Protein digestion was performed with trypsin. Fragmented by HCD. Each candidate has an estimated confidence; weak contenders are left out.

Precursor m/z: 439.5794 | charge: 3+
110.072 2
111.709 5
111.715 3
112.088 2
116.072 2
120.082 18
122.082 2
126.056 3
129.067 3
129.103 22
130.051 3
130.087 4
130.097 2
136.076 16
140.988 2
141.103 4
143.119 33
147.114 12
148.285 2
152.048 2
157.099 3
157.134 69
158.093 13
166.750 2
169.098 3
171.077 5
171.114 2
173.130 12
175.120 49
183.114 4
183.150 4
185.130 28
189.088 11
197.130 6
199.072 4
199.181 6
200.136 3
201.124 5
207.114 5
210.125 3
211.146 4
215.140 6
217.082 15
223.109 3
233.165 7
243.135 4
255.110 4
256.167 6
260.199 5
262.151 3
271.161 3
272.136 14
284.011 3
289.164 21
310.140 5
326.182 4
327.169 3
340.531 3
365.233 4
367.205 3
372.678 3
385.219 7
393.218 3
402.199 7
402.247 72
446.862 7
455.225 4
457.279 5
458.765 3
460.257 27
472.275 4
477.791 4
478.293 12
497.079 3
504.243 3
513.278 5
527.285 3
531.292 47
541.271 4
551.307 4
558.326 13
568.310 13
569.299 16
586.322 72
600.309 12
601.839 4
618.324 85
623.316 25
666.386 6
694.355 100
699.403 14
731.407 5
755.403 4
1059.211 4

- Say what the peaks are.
  y(1) 175.120
y(2) 289.164
y(3) 402.247
y(4) 531.292
y(5) 618.324
y(6) 731.407
b(1) 157.099
b(4) 457.279
b(5) 586.322
b(6) 699.403
y(1)-NH3 158.093
y(2)-NH3 272.136
y(3)-NH3 385.219
y(4)-H2O 513.278
y(5)-H2O 600.309
b(5)-H2O 568.310
b(5)-NH3 569.299
a(1) 129.103
a(5) 558.326
int. IS-CO 173.130
int. IS-H2O 183.114
int. SE-CO 189.088
int. SE-H2O 199.072
int. IS 201.124
int. EI-CO 215.140
int. SE 217.082
int. EI 243.135
R-NH3 immonium 112.088

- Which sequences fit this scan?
  [+43.0058]-LTKAEISELNR
Match probability: 99%

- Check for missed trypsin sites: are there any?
  1, after K3.

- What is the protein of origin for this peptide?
  Keratin, type II cytoskeletal 72 (KRT72, Q14CN4), residues 338 to 348.

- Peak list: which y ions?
  y1, y2, y3, y4, y5 and y6.

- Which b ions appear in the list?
  b1, b4, b5 and b6.